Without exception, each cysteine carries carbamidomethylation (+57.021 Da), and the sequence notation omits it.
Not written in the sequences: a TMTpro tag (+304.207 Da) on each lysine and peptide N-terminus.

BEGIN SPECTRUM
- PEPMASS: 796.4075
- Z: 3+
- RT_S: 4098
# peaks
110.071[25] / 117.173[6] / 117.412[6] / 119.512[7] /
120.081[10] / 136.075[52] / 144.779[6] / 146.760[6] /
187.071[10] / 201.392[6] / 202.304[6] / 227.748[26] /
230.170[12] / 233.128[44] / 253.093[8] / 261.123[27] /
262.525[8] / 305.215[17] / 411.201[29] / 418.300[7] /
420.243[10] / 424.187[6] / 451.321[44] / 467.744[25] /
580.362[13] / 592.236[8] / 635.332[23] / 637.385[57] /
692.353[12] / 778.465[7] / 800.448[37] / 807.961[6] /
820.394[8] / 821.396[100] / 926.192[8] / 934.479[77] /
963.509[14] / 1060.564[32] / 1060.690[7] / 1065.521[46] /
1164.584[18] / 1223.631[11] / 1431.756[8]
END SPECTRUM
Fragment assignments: [(451.321, "y1"), (580.362, "y2"), (637.385, "y3"), (800.448, "y4"), (963.509, "y5"), (1060.564, "y6"), (1223.631, "y7"), (420.243, "b1"), (635.332, "b3"), (692.353, "b4"), (821.396, "b5"), (934.479, "b6"), (1065.521, "b7"), (1164.584, "b8"), (187.071, "GE internal"), (233.128, "YP-CO internal"), (261.123, "YP internal"), (424.187, "YPY internal"), (136.075, "immonium Y"), (305.215, "whole tag")]
Proposed sequence: DSQGELMVYPYYGEK (0.99)
Chemical formula: C96[13C]14H165N19[15N]4O33S; Calculated mass: 2386.2012 Da; Precursor mass error: -0.2 ppm; Intensity explained: 73%; Bond coverage: 13 of 14; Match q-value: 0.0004; Protein match: Neurogenic locus notch homolog protein 2 (NOTCH2, Q04721); Position in protein: 1582-1596; Species: Homo sapiens

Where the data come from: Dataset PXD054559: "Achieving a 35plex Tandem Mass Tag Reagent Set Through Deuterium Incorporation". Organism(s): Homo sapiens. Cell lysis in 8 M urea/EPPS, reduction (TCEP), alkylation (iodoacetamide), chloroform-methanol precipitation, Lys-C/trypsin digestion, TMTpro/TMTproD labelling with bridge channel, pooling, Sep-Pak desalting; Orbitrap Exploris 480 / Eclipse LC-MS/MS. Sample details: material: cells. The proteins had been digested by trypsin. Acquired with HCD fragmentation.